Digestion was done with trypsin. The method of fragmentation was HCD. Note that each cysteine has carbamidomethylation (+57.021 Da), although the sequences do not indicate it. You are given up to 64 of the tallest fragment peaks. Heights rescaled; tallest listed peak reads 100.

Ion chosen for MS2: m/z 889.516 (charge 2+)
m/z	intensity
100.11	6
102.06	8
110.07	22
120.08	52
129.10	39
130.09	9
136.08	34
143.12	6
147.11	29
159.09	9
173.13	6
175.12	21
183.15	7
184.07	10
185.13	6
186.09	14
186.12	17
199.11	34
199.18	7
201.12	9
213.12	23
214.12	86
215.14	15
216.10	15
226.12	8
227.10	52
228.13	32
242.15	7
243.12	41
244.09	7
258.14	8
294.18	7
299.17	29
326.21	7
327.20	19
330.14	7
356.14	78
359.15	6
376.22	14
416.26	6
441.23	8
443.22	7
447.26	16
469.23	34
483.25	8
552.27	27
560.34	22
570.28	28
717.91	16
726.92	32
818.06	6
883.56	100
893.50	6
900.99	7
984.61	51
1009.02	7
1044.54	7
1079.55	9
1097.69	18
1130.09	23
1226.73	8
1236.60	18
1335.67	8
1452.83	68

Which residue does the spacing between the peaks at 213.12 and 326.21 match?
The separation is 113.09, consistent with leucine or isoleucine (L/I) at residue mass 113.08.

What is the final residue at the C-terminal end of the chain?
Lysine (K)

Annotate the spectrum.
147.11  y1+
376.22  y3+
447.26  y4+
560.34  y5+
883.56  y8+
984.61  y9+
1097.69  y10+
1226.73  y11+
1452.83  y13+
726.92  y13++
213.12  b2+
326.21  b3+
129.10  y1-H2O+
130.09  y1-NH3+
258.14  y2-NH3+
717.91  y13-H2O++
185.13  a2+
356.14  internal-PEE
441.23  internal-ELTP
469.23  internal-LPEE
570.28  internal-PEELT
102.06  imm E

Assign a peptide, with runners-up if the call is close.
(+42.01)-GLLPEELTPLILATQK
Est. probability: 99%

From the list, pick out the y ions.
y1, y3, y4, y5, y8, y9, y10, y11 and y13.

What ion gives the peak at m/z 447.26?
m/z: 447.26 | Ion: y4+ | Description: the last 4 residues (ATQK), charge 1+

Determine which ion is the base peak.
m/z 883.56 is assigned as y8+, that is, the last 8 residues (PLILATQK), charge 1+.

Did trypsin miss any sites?
There are none.